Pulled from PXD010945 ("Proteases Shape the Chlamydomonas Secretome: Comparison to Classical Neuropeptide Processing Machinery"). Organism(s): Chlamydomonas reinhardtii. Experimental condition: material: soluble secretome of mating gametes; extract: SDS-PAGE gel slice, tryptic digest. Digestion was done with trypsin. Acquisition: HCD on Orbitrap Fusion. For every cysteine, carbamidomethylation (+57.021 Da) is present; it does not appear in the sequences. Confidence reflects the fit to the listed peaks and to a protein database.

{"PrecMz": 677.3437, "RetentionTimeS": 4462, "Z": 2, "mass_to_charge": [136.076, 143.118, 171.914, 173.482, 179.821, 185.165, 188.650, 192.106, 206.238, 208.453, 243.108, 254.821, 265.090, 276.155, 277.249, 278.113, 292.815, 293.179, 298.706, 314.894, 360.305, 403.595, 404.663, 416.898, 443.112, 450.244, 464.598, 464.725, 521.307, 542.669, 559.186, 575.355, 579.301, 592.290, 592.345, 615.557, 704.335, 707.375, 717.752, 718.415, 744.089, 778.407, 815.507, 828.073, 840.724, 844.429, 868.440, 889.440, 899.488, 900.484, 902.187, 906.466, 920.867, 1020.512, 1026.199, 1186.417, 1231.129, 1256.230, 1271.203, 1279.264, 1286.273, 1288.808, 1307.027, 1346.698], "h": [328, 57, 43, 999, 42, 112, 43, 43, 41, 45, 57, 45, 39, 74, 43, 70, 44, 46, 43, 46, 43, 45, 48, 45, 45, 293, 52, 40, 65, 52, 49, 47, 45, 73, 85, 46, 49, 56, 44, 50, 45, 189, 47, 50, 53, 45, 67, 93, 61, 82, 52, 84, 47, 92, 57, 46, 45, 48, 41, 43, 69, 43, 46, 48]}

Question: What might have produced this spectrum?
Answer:
  GLYNQADAGGFIK | 0.99

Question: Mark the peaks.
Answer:
136.076 → Imm-Y
143.118 → a2
521.307 → y5
592.290 → y11 2+
592.345 → y6
707.375 → y7
778.407 → y8
889.440 → y9-NH3
906.466 → y9
1020.512 → y10

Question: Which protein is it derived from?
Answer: argininosuccinate synthase (CHLRE_09g416050v5, A8J506), residues 412 to 424.

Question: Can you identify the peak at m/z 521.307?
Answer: Peak at m/z 521.307, assigned y5: the last 5 residues (GGFIK), charge 1+.

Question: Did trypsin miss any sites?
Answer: None were missed.